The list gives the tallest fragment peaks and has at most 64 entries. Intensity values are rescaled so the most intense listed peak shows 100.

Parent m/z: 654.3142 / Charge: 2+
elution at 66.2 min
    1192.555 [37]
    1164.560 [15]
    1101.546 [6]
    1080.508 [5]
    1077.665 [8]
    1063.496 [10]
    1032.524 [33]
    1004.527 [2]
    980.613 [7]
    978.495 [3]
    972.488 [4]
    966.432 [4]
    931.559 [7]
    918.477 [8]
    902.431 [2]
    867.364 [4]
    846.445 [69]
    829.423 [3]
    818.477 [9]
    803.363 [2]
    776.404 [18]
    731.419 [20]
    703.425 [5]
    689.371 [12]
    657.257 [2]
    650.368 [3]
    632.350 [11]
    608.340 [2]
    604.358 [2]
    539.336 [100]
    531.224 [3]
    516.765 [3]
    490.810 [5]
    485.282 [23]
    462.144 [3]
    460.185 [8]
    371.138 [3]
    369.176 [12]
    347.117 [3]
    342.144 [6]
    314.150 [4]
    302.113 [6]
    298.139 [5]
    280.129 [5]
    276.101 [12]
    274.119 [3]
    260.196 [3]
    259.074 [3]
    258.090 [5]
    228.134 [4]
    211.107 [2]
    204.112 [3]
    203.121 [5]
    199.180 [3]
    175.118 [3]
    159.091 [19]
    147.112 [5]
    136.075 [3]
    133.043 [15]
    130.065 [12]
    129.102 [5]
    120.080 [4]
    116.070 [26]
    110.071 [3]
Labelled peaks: 846.445 b7, 1192.555 b9, 1032.524 b8, 116.070 y1, 485.282 b4, 731.419 b6, 159.091 imm(W), 1164.560 a9, 133.043 imm(C(cam)), 276.101 y2, 632.350 b5, 302.113 internal DW, 703.425 a6, 258.090 y2-18, 120.080 imm(F), 462.144 internal DWC[Carbamidomethyl], 347.117 internal WC[Carbamidomethyl], 516.765 b8^2, 274.119 internal DW-28, 829.423 b7-17, 1004.527 a8, 604.358 a5
Rank 1: RSIQFVDWC[Carbamidomethyl]P
Match confidence: very strong
PTMs: carbamidomethylation on C9
Elemental formula: C59H86N16O16S
Precursor mass error: +0.8 ppm

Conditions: Organism of origin: Homo sapiens. The study asks how the lysosomal protein TMEM55B coordinates cellular responses to oxidative stress. GFP-tagged TMEM55B (wild type or the PPXY-motif mutant P66A) was immunoprecipitated from U2OS cells treated with or without sodium arsenite, and the interactors and ubiquitination sites of TMEM55B were identified by mass spectrometry. Proteolytic enzyme: trypsin. Instrument: Orbitrap Fusion Lumos; fragmentation: HCD.